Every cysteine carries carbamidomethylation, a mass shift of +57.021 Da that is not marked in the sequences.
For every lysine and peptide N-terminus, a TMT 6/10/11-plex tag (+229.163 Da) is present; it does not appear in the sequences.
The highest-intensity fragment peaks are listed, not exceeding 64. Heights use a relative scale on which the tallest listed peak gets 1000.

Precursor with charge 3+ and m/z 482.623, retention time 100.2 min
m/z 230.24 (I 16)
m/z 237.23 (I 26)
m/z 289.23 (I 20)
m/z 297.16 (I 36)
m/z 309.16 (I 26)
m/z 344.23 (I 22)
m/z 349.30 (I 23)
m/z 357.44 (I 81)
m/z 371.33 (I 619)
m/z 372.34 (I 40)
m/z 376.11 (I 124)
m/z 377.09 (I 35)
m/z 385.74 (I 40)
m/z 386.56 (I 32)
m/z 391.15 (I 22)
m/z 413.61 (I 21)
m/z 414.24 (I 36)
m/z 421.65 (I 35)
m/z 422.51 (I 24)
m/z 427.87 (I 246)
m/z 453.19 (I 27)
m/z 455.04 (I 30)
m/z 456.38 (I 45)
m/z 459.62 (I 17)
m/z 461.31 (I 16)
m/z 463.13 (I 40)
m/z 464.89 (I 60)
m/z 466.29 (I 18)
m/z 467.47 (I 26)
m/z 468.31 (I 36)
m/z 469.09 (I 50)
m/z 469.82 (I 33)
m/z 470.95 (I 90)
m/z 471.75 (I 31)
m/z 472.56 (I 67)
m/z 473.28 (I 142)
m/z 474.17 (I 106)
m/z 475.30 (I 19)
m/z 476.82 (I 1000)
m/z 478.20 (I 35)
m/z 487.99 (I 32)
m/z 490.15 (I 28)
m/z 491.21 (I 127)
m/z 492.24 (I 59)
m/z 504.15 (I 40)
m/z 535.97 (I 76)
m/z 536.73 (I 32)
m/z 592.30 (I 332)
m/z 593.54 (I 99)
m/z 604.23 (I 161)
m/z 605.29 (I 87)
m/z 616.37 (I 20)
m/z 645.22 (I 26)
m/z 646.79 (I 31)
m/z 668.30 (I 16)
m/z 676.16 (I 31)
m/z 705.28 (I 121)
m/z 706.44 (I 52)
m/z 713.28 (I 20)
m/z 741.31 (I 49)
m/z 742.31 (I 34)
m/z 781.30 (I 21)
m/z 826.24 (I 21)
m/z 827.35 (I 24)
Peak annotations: y1 376.11, y3 592.30, y4 705.28, y5++ 421.65, b3 604.23, b4 741.31, b4++ 371.33, b5++ 427.87, y2-H2O or b2-H2O 473.28, y2 or b2 491.21, parent-H2O+++ 476.82, y1 iso1 377.09, y4 iso1 706.44
Proposed sequence: NFLHLTDK
Probability: 99%
Elemental formula: C61[13C]8H110N14[15N]2O17 | Theoretical neutral mass: 1444.8444 Da | Matched intensity: 61% | Cleavages seen: 4 of 7 | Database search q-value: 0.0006 | Observed mass: 1444.847 Da

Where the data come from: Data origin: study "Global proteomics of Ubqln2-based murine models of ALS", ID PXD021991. Organisms in this study: Homo sapiens and Mus musculus. Enzyme used for proteolysis: trypsin. The method of fragmentation was CID. Fragment m/z values are accurate only to about 0.5.